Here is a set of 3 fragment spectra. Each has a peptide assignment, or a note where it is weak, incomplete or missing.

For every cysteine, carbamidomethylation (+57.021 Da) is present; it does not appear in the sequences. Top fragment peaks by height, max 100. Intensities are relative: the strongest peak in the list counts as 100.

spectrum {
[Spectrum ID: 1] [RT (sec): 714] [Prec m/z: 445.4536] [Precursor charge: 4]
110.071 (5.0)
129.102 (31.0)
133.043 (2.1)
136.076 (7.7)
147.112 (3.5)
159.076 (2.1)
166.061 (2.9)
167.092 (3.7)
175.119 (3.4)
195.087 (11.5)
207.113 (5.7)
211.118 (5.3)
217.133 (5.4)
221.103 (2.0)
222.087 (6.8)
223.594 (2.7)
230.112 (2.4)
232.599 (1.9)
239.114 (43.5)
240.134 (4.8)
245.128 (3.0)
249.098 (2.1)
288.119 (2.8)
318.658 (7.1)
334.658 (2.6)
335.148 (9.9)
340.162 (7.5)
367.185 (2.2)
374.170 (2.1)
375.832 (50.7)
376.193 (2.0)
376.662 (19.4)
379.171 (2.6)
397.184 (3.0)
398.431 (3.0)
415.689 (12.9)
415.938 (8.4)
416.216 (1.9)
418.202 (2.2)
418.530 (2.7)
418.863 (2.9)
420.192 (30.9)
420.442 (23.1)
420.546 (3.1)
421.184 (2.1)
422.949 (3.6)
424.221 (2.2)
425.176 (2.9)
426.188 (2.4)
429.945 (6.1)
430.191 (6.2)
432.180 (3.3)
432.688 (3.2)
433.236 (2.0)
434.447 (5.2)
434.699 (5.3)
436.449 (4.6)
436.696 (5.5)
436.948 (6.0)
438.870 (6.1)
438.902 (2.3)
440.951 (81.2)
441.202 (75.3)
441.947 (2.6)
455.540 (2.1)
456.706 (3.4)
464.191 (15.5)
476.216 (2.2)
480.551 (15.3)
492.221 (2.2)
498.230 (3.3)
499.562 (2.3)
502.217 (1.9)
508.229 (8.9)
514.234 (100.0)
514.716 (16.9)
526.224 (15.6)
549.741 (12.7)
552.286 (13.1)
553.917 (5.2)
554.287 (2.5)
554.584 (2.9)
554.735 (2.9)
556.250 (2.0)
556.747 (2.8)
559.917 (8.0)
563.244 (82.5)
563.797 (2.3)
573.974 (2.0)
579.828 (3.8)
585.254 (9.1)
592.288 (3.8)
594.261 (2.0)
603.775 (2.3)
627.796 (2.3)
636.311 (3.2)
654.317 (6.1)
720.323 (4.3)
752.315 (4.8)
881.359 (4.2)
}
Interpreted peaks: 175.119 y(1) | 335.148 y(2) | 464.191 y(3) | 232.599 y(3)(2+) | 592.288 y(4) | 752.315 y(5) | 376.662 y(5)(2+) | 881.359 y(6) | 514.716 y(7)(2+) | 563.244 y(8)(2+) | 375.832 y(8)(3+) | 418.530 y(9)(3+) | 720.323 y(11)(2+) | 480.551 y(11)(3+) | 514.234 y(12)(3+) | 559.917 y(13)(3+) | 420.192 y(13)(4+) | 239.114 b(2) | 340.162 b(3) | 397.184 b(4) | 526.224 b(5) | 654.317 b(6) | 376.193 b(7)(2+) | 594.261 b(10)(2+) | 223.594 y(3)-H2O(2+) | 432.180 y(6)-H2O(2+) | 554.735 y(8)-NH3(2+) | 221.103 b(2)-H2O | 379.171 b(4)-H2O | 636.311 b(6)-H2O | 318.658 b(6)-H2O(2+) | 367.185 b(7)-H2O(2+) | 585.254 b(10)-H2O(2+) | 211.118 a(2) | 498.230 a(5) | 440.951 parent-H2O(4+) | 441.202 parent-NH3(4+) | 159.076 internal-TG | 217.133 internal-PF-CO | 245.128 internal-PF | 288.119 internal-TGE | 374.170 internal-PFE | 416.216 internal-TGEK | 425.176 internal-HTGE | 110.071 Imm-H | 133.043 Imm-C(cam) | 418.863 y(9)(3+) isotope | 420.442 y(13)(4+) isotope
Top hit: THTGEKPFECKECR
Confidence: near certain
Modifications: only the fixed ones
Precursor error: -1.3 ppm

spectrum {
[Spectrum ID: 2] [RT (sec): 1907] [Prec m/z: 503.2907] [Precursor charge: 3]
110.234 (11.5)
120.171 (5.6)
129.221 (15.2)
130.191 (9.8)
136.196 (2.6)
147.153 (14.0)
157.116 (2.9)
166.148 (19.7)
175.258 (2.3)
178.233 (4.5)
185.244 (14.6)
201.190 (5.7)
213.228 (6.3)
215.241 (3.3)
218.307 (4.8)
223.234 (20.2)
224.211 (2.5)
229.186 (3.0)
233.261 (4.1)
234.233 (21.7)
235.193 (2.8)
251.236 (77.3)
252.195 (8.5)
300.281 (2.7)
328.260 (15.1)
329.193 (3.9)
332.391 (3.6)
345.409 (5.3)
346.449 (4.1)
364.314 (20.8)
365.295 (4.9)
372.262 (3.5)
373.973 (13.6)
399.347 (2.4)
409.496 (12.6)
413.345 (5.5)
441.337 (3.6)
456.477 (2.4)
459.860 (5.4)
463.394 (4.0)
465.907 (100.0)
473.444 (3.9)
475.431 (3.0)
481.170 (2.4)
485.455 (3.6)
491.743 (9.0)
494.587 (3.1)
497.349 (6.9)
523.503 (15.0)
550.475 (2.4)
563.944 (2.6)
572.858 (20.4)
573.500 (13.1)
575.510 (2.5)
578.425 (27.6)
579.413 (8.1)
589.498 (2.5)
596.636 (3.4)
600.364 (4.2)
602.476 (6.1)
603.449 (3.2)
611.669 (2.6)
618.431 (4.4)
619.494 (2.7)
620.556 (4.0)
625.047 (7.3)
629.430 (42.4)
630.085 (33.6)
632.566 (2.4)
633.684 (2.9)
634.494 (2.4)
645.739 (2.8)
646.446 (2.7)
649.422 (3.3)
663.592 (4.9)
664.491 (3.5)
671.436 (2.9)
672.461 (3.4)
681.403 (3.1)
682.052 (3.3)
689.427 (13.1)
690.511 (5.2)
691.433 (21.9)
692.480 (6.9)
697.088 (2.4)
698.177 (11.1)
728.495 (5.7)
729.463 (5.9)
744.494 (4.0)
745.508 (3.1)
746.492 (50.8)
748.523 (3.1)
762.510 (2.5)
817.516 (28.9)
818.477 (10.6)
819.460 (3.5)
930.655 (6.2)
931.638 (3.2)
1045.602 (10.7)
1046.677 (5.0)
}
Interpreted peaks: 819.460 b(8)
Top hit: LHLVDLAGSERVAK
Confidence: toss-up

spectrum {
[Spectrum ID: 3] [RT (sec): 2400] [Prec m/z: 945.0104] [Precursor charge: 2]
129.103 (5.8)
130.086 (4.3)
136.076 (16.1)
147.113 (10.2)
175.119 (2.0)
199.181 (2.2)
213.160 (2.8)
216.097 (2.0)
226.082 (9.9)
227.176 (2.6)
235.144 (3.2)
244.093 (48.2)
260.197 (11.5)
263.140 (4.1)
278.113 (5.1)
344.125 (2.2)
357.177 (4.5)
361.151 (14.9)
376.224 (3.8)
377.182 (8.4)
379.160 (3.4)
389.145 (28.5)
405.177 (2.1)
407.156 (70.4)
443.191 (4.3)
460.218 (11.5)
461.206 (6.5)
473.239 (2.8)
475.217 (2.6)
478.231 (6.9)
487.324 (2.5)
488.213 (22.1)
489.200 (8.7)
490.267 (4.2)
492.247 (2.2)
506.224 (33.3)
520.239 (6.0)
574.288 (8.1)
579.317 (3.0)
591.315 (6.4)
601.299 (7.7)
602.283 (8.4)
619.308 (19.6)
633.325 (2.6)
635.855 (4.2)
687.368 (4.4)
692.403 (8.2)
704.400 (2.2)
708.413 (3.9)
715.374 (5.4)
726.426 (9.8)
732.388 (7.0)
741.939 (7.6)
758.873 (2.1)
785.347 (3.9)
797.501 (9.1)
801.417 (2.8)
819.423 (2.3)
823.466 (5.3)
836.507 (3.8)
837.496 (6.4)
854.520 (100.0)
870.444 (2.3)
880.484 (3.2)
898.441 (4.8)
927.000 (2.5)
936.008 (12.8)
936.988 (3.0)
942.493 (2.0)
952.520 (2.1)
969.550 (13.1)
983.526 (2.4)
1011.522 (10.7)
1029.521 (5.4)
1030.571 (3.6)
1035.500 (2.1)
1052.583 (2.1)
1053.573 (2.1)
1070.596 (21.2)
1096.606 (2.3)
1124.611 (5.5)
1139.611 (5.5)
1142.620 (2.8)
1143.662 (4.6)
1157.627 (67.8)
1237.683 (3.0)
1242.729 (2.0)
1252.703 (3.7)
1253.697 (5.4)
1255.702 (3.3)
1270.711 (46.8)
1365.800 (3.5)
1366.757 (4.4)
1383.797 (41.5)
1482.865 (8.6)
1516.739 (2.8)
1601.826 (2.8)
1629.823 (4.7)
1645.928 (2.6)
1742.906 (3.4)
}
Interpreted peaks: 147.113 y(1) | 260.197 y(2) | 487.324 y(4) | 797.501 y(7) | 854.520 y(8) | 969.550 y(9) | 1070.596 y(10) | 1157.627 y(11) | 579.317 y(11)(2+) | 1270.711 y(12) | 635.855 y(12)(2+) | 1383.797 y(13) | 692.403 y(13)(2+) | 1482.865 y(14) | 741.939 y(14)(2+) | 1645.928 y(15) | 823.466 y(15)(2+) | 880.484 y(16)(2+) | 244.093 b(2) | 407.156 b(3) | 506.224 b(4) | 619.308 b(5) | 732.388 b(6) | 819.423 b(7) | 1035.500 b(9) | 1516.739 b(14) | 758.873 b(14)(2+) | 1629.823 b(15) | 1742.906 b(16) | 129.103 y(1)-H2O | 130.086 y(1)-NH3 | 837.496 y(8)-NH3 | 952.520 y(9)-NH3 | 1052.583 y(10)-H2O | 1053.573 y(10)-NH3 | 1139.611 y(11)-H2O | 1252.703 y(12)-H2O | 1366.757 y(13)-NH3 | 226.082 b(2)-H2O | 389.145 b(3)-H2O | 488.213 b(4)-H2O | 489.200 b(4)-NH3 | 601.299 b(5)-H2O | 602.283 b(5)-NH3 | 801.417 b(7)-H2O | 216.097 a(2) | 379.160 a(3) | 478.231 a(4) | 591.315 a(5) | 704.400 a(6) | 1601.826 a(15) | 936.008 parent-H2O(2+) | 199.181 internal-LL-CO | 213.160 internal-VL | 227.176 internal-LL | 235.144 internal-YV-CO | 263.140 internal-YV | 278.113 internal-NY | 376.224 internal-YVL | 377.182 internal-NYV | 490.267 internal-NYVL | 136.076 Imm-Y | 1253.697 y(12)-H2O isotope
Top hit: ENYVLLSTDGPGRNILK
Confidence: near certain
Modifications: none
Precursor error: +0.4 ppm

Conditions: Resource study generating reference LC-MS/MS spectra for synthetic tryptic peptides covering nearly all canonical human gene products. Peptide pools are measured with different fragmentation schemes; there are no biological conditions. Fragmentation used: HCD. The sample consists of synthetic peptides.